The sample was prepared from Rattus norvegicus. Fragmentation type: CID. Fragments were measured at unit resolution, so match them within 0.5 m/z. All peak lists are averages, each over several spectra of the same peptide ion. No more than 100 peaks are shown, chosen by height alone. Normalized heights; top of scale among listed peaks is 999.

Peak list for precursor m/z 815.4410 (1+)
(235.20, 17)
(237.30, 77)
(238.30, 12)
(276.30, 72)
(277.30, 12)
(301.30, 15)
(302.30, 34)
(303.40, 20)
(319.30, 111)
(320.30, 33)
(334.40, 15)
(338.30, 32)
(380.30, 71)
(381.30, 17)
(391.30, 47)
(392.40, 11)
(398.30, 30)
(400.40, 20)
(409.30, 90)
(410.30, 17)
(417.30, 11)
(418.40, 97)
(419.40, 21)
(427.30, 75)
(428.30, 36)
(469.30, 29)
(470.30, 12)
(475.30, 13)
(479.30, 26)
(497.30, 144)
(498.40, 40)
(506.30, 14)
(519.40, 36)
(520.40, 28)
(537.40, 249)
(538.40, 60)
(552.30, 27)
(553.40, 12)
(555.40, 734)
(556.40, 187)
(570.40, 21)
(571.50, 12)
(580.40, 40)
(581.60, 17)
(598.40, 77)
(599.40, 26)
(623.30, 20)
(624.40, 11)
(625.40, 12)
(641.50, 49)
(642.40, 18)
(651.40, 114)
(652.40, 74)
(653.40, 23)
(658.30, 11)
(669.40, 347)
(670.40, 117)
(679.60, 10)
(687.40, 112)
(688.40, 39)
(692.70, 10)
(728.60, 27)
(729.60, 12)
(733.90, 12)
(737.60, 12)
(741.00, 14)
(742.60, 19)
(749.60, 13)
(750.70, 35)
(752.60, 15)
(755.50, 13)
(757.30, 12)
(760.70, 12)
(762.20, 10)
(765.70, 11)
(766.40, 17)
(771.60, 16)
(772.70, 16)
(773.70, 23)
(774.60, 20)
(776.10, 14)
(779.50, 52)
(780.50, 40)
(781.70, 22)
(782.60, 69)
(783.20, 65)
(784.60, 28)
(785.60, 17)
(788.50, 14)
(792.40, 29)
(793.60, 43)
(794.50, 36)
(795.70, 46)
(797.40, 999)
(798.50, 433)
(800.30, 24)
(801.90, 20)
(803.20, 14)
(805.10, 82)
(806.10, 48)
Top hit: YPHVTAK
Confidence: very high
Other candidates: none close
Modifications: none
Calculated monoisotopic mass: 814.4337 Da
Matched intensity: 52%
Order taken from the database: Y1-P2, T5-A6
Annotation:
319.30  y3
418.40  y4
419.40  y4 13C
497.30  b4
498.40  b4 13C
537.40  y5-H2O
538.40  y5-H2O 13C
555.40  y5
556.40  y5 13C
651.40  b6-H2O
669.40  b6
670.40  b6 13C
797.40  p-H2O